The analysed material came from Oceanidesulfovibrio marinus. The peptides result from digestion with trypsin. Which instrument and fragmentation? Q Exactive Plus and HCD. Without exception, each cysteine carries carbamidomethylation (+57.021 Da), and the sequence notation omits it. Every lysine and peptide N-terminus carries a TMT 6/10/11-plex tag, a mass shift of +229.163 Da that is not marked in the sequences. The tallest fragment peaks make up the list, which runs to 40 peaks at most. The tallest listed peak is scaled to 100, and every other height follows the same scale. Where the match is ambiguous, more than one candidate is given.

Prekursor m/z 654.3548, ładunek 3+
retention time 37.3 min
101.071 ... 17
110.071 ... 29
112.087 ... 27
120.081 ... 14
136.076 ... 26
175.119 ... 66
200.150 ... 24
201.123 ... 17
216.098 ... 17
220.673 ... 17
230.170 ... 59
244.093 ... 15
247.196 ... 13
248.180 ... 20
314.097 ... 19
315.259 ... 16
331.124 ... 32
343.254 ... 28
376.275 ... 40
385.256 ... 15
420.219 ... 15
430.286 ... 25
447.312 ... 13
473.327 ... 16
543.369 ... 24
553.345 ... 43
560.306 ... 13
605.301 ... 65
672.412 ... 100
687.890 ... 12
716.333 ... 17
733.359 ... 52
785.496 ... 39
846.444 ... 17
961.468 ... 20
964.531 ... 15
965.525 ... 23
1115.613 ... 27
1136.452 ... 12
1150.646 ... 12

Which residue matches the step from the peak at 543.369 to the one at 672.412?
gap=129.043; residue=glutamate (E); residue mass=129.043

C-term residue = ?
Arginine, written R.

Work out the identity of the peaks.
{"y1 +R": 175.119, "y4 +STG": 420.219, "y6 +GQ": 605.301, "y7 +Q": 733.359, "y8 +I": 846.444, "y9 +D": 961.468, "b2 +TV": 430.286, "b3 +L": 543.369, "b4 +E": 672.412, "b5 +I": 785.496, "b8 +SQD": 1115.613, "y7-NH3": 716.333, "internal-IS": 201.123, "internal-SQ": 216.098, "internal-QD": 244.093, "internal-SQD": 331.124, "immonium Q": 101.071, "immonium R-NH3": 112.087, "cleaved tag": 230.170}

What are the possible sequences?
TVLEISQDIQGQSTGR 99%

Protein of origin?
Mechanosensitive ion channel family protein (DQK91_03685, A0A6P1ZJP4), residues 140 to 155.

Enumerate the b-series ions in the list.
b2, b3, b4, b5 and b8.

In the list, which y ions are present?
y1, y4, y6, y7, y8 and y9.

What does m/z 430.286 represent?
m/z 430.286 = b2; the first 2 residues (TV), charge 1+.